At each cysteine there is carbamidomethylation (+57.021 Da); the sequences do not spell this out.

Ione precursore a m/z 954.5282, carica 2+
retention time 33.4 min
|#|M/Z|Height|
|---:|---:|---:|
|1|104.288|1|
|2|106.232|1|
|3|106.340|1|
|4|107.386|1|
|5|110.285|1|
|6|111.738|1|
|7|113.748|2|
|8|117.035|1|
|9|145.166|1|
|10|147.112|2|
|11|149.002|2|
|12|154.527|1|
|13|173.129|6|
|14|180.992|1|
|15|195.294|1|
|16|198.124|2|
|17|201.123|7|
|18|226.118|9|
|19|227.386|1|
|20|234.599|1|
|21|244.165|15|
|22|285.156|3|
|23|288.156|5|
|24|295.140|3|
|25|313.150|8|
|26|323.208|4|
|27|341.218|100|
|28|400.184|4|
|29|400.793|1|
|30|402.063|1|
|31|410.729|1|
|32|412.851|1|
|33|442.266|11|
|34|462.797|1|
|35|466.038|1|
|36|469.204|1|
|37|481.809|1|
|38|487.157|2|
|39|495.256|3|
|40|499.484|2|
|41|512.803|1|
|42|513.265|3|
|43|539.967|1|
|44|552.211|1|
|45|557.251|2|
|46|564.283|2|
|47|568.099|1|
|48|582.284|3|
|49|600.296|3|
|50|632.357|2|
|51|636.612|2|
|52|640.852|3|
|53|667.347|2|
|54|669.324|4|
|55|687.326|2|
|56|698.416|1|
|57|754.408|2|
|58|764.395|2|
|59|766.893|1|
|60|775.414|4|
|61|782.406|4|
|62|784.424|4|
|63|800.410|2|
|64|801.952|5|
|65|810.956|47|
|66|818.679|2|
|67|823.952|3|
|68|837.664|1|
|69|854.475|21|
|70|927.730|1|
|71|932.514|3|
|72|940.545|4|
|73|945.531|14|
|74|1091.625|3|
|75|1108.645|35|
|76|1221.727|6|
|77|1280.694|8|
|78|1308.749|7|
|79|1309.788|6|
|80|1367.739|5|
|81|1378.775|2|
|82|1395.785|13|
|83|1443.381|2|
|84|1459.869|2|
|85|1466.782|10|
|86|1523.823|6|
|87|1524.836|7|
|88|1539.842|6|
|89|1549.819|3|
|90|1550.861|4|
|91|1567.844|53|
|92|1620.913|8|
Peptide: SLSPQSSLPASRALATPPK, probability 0.99
PTMs: none | Error: -3.0 ppm | Explained intensity: 78% | Cleavages seen: 11 of 18 | Protein: PDZ and LIM domain protein 2 (PDLIM2, Q96JY6) | Residues: 264-282 | Protein's organism: Homo sapiens
Peak assignments: 147.112 = y1, 173.129 = a2, 198.124 = internal PQ-28, 201.123 = b2, 226.118 = internal PQ, 244.165 = y2, 288.156 = b3, 295.140 = internal SPQ-18, 313.150 = internal SPQ, 323.208 = y3-18, 341.218 = y3, 400.184 = internal SPQS, 442.266 = y4, 495.256 = b5-18, 513.265 = b5, 582.284 = b6-18, 600.296 = b6, 669.324 = b7-18, 687.326 = b7, 775.414 = b16-18^2+, 782.406 = b8-18, 784.424 = b16^2+, 800.410 = b8, 801.952 = y16-18^2+, 810.956 = y16^2+, 823.952 = b17-18^2+, 854.475 = y17^2+, 940.545 = y9, 945.531 = prec-18^2+, 1091.625 = y11-17, 1108.645 = y11, 1221.727 = y12, 1308.749 = y13, 1378.775 = y14-17, 1466.782 = b15, 1539.842 = a16, 1549.819 = b16-18, 1567.844 = b16, 1620.913 = y16

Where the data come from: Species of origin: Homo sapiens. The technique used to fragment the peptides was HCD.